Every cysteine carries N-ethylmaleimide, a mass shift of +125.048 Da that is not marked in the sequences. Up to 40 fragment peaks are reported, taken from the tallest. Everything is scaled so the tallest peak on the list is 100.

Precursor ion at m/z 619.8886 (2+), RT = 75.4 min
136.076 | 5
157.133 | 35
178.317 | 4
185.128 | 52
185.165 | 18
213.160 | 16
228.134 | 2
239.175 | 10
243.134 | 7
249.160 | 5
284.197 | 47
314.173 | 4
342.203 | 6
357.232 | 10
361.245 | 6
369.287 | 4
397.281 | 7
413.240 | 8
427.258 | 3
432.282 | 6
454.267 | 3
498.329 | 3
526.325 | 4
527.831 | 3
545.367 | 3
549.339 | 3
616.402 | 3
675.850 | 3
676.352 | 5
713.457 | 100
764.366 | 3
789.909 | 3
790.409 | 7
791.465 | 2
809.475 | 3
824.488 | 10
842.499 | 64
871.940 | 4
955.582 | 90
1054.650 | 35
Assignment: ALVIEPALATLK - high
Modifications: none
Formula: C58H103N13O16
Bond coverage: 8 of 11
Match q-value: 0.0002
Taxon: Rhodotorula toruloides
Order taken from the database: A1-L2, T10-K12
Peak labels: a(2) at 157.133 | b(2) at 185.128 | internal LV-CO at 185.165 | internal LV at 213.160 | internal IE at 243.134 | b(3) at 284.197 | internal VIE at 342.203 | y(7)(2+) at 357.232 | y(3) at 361.245 | a(4) at 369.287 | b(4) at 397.281 | y(8)-NH3(2+) at 413.240 | y(4) at 432.282 | internal PALAT at 454.267 | a(5) at 498.329 | b(5) at 526.325 | y(10)(2+) at 527.831 | y(5) at 545.367 | y(6) at 616.402 | y(7) at 713.457 | y(8)-H2O at 824.488 | y(8) at 842.499 | y(9) at 955.582 | y(10) at 1054.650

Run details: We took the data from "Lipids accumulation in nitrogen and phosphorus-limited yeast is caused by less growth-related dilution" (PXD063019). Species in the dataset: Yarrowia lipolytica and Rhodotorula toruloides. Sample details: strain: IFO0880; material: cells; method: label-free data-dependent acquisition, Orbitrap Fusion Lumos. Protease: trypsin. Fragmentation was carried out by HCD.